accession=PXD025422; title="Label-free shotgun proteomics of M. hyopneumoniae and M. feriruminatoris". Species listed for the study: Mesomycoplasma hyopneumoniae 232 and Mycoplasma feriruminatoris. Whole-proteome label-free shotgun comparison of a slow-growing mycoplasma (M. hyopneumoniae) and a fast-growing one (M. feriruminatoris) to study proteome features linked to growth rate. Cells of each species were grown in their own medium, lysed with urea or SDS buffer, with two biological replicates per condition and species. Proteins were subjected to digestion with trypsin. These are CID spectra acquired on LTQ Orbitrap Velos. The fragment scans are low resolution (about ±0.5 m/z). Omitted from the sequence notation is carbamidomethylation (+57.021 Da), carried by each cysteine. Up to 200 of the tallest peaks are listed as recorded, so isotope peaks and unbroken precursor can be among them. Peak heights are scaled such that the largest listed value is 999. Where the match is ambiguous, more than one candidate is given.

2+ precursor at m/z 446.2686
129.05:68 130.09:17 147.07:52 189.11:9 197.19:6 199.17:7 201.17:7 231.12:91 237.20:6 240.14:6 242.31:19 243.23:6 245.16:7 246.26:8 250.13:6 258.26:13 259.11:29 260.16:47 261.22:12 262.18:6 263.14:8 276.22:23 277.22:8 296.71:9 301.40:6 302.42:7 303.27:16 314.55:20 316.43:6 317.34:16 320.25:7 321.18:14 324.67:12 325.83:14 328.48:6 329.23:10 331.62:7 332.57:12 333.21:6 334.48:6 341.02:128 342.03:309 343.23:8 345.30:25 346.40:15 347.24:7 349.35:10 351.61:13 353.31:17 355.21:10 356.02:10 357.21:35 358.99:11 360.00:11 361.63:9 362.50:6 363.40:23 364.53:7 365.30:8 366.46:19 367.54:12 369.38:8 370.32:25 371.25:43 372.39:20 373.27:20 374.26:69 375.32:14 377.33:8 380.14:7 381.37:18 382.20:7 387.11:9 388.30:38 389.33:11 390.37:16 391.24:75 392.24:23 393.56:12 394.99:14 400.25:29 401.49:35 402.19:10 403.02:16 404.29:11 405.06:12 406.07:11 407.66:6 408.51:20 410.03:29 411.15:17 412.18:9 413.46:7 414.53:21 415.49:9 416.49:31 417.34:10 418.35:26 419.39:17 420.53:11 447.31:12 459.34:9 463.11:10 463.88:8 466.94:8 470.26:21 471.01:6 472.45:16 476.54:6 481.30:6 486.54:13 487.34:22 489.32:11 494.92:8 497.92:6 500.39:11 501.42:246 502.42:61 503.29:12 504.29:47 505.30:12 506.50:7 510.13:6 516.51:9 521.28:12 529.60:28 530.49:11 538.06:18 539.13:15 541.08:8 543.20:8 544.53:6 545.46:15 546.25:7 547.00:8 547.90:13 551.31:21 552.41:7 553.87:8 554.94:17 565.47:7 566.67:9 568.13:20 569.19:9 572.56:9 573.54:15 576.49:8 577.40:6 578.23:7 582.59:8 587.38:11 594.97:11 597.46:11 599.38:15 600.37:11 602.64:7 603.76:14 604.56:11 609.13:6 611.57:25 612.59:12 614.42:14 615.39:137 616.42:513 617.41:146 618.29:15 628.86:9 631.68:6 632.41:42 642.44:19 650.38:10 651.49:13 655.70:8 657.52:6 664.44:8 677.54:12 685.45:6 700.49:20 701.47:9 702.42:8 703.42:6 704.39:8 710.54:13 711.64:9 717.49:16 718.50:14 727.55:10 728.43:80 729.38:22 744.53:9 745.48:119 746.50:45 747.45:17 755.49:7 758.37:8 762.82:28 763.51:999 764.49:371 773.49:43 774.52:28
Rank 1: KFDIQIK
ID confidence: 99%
PTMs: none; Calculated mass: 890.5226 Da; Intensity explained: 55%; Backbone bonds with an ion: 6 of 6; Protein match: DUF31 domain-containing protein (mhp244, Q601F8); Residues: 168-174; Protein's organism: Mesomycoplasma hyopneumoniae; Neutral mass: 890.523 Da; Residues whose order the peaks leave open: none
Ions assigned:
y1	147.07
b2-NH3	259.11
y2	260.16
b2	276.22
y3-H2O	370.32
y3-NH3	371.25
b3-NH3	374.26
b3-NH3 isotope	375.32
y3	388.30
y3 isotope	389.33
b3	391.24
b3 isotope	392.24
b4-NH3	487.34
y4	501.42
y4 isotope	502.42
b4	504.29
b4 isotope	505.30
b5-NH3	615.39
y5	616.42
y5 isotope	617.41
b5	632.41
b6-NH3	728.43
b6-NH3 isotope	729.38
b6	745.48
y6	763.51
y6 isotope	764.49